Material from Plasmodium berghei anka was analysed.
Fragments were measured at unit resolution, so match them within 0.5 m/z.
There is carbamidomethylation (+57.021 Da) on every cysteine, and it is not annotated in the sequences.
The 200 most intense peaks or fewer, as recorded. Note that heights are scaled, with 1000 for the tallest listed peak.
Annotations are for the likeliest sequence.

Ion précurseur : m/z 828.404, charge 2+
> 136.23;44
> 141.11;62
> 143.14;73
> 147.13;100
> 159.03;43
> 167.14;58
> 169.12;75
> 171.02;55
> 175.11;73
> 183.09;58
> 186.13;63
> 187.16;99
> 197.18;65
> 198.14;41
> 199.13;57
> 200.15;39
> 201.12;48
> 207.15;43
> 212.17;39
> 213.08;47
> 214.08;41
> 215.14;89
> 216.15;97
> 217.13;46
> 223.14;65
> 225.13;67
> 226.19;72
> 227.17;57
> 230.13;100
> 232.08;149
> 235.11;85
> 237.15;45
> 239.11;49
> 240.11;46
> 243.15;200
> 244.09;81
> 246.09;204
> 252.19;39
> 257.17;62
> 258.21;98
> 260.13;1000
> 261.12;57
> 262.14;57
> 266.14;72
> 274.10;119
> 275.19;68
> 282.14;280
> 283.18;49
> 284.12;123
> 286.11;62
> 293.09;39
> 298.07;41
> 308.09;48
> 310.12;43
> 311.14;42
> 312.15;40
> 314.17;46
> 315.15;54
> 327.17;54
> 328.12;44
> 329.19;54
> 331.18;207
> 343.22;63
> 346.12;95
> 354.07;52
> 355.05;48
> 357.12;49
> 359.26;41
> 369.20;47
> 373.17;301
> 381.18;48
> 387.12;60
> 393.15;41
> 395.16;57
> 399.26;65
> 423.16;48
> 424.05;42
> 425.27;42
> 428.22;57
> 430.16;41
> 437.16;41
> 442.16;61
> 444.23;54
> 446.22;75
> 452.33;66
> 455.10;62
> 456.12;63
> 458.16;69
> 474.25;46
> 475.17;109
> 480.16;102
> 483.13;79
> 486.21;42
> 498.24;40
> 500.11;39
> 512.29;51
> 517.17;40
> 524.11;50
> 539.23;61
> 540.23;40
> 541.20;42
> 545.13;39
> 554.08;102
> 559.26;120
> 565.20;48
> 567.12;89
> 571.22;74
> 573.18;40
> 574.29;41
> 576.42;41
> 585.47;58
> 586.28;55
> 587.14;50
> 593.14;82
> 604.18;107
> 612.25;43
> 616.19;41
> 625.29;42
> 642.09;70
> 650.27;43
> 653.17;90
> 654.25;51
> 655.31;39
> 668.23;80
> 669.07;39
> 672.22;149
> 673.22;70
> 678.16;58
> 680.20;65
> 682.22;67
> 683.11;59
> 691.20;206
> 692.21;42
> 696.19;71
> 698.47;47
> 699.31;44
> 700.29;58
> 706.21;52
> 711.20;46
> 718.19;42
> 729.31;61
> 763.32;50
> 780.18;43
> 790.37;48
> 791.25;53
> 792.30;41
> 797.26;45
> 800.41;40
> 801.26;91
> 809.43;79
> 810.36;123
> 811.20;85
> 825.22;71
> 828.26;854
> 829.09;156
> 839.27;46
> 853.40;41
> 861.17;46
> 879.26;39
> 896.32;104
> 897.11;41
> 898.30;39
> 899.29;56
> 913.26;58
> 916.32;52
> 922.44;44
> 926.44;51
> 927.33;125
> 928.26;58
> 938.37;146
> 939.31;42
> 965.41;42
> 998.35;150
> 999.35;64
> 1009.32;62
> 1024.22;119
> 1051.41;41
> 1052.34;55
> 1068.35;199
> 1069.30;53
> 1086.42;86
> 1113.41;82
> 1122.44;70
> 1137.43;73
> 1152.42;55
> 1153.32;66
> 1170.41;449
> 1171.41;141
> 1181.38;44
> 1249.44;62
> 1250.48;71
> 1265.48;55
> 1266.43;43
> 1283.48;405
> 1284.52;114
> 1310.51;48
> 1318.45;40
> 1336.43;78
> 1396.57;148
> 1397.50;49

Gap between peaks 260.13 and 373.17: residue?
Between the peaks lies a gap of 113.04, matching leucine or isoleucine (L/I), for which the residue mass is 113.08.

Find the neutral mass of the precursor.
Computed: 1654.793 Da. Method: (m/z − 1.00728) × 2.

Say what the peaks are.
{"260.13": "b2", "1170.41": "y11", "1283.48": "y12", "373.17": "b3", "691.20": "y6", "998.35": "y9", "232.08": "a2", "1396.57": "y13", "1171.41": "y11 M+1", "927.33": "y8", "810.36": "b8-H2O", "1284.52": "y12 M+1", "475.17": "y4", "604.18": "y5", "147.13": "y1", "346.12": "y3", "1113.41": "y10", "999.35": "y9 M+1", "729.31": "b7", "928.26": "y8 M+1", "1152.42": "y11-H2O", "1265.48": "y12-H2O", "1052.34": "b10", "1397.50": "y13 M+1", "1310.51": "b12", "711.20": "b7-H2O", "1181.38": "b11", "692.21": "y6 M+1", "486.21": "b4", "965.41": "b9"}

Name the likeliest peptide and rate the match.
1. VCILGDAVHSEEAQK	0.99

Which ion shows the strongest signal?
It is b2 at m/z 260.13: the first 2 residues (VC), charge 1+.

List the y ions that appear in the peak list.
y1, y3, y4, y5, y6, y8, y9, y10, y11, y12 and y13.

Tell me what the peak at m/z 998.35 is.
m/z 998.35, ion y9, the last 9 residues (AVHSEEAQK), charge 1+.

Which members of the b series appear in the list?
b2, b3, b4, b7, b9, b10, b11 and b12.